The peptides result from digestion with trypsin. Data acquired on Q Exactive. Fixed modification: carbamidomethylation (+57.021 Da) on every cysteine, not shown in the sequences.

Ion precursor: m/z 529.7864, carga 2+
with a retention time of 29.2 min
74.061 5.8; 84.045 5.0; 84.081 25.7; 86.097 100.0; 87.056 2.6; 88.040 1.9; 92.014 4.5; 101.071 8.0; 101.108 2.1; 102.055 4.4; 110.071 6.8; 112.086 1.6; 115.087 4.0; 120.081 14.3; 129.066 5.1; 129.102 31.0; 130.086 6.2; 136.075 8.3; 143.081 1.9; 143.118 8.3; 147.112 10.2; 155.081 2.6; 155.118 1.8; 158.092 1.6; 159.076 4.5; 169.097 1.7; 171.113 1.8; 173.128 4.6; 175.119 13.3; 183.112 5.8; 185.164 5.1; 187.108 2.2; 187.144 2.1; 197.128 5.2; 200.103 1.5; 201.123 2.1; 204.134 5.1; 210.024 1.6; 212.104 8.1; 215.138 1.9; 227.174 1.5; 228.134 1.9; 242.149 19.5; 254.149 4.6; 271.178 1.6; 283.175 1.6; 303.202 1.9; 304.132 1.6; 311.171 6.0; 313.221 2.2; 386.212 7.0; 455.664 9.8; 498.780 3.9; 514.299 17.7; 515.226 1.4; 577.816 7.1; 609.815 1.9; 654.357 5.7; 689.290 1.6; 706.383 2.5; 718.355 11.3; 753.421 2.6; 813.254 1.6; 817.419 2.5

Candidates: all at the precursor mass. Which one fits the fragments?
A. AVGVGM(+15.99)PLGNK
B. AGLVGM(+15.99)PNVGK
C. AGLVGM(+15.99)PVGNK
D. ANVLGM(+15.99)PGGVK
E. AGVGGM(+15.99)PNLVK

B; AGLVGM(+15.99)PNVGK.

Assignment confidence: secure, 99%
Peak identities: 147.112 (y1+), 204.134 (y2+), 303.202 (y3+), 514.299 (y5+), 718.355 (y7+), 817.419 (y8+), 129.066 (b2+), 242.149 (b3+), 129.102 (y1-H2O+), 130.086 (y1-NH3+), 187.108 (y2-NH3+), 654.357 (y7-CH4SO+), 753.421 (y8-CH4SO+), 101.071 (a2+), 143.118 (int. GL-CO), 171.113 (int. GL), 212.104 (int. PN), 304.132 (int. VGM(+15.99)), 311.171 (int. PNV), 84.081 (immonium K-NH3), 86.097 (immonium L/I), 87.056 (immonium N), 101.108 (immonium K)